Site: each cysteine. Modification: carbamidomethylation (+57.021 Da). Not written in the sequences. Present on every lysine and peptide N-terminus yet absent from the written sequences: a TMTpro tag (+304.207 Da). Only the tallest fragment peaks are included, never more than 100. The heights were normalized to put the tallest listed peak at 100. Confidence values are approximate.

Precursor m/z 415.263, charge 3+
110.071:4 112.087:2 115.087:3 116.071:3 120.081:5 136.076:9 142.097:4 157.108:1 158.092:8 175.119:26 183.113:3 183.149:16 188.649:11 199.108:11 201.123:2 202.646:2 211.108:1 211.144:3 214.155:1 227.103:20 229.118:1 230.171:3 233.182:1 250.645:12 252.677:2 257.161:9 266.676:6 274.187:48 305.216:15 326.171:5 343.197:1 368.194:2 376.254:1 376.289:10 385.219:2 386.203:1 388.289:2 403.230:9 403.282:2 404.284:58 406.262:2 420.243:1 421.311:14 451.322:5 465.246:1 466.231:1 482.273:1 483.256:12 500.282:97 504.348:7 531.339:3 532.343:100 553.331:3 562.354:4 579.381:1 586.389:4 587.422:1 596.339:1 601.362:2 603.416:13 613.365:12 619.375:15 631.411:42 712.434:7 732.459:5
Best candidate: VQVLPEVR
ID confidence: 0.99
Could also be: none in contention
Calculated monoisotopic mass: 1242.7621 Da
Cleavages seen: 7 of 7
Protein match: Nectin-2 (NECTIN2, Q92692)
Assigned peaks:
175.119: y1
274.187: y2
403.230: y3
500.282: y4
250.645: y4++
613.365: y5
712.434: y6
404.284: b1
532.343: b2
631.411: b3
157.108: y1-H2O
158.092: y1-NH3
257.161: y2-NH3
385.219: y3-H2O
386.203: y3-NH3
482.273: y4-H2O
483.256: y4-NH3
596.339: y5-NH3
376.289: a1
504.348: a2
603.416: a3
183.149: internal LP-CO
199.108: internal PE-CO
201.123: internal EV-CO
211.108: internal EV-H2O
211.144: internal LP
227.103: internal PE
229.118: internal EV
326.171: internal PEV
112.087: imm(R-NH3)
305.216: intact tag

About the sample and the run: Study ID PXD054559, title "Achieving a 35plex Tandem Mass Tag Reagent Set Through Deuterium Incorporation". The sample was taken from Homo sapiens. Digestion: trypsin. Dissociation method: HCD.